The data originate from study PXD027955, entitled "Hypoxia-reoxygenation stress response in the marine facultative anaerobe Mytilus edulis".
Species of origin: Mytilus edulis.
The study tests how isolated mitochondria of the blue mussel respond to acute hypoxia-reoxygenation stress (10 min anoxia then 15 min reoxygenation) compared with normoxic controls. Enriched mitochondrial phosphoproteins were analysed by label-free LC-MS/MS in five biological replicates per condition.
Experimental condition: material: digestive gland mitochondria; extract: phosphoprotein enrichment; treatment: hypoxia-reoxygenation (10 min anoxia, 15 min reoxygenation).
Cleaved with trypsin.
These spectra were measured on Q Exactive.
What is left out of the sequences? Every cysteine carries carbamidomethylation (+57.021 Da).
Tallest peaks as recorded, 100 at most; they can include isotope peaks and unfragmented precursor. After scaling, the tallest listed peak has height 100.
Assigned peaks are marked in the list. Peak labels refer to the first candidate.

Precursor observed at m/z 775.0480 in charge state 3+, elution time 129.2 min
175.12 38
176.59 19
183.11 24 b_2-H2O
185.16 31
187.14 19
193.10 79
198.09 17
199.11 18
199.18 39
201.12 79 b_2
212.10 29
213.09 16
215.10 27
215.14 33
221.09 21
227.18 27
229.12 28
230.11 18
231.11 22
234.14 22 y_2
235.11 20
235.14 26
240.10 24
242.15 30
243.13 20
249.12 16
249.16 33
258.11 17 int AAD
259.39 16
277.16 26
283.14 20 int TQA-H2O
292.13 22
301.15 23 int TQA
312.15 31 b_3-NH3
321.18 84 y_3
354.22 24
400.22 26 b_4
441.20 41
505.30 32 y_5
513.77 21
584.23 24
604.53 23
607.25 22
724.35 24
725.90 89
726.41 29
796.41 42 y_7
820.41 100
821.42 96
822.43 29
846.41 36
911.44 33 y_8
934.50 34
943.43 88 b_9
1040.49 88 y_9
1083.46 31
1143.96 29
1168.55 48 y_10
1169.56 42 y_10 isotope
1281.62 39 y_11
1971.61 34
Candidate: VTQAADDIEVLQEDYQALSSK (confidence 99%)
Modified residues: none
Chemical formula: C99H159N25O39
Mass error: -0.2 ppm
Share of listed intensity explained: 34%
Protein: EXOC1 (MEDL_20366, A0A8S3RHU5)
Taxon: Mytilus edulis
Residues the ladder does not order: V1-T2, Q3-A4, A5-E9, Y15-Q16, A17-L18, S20-K21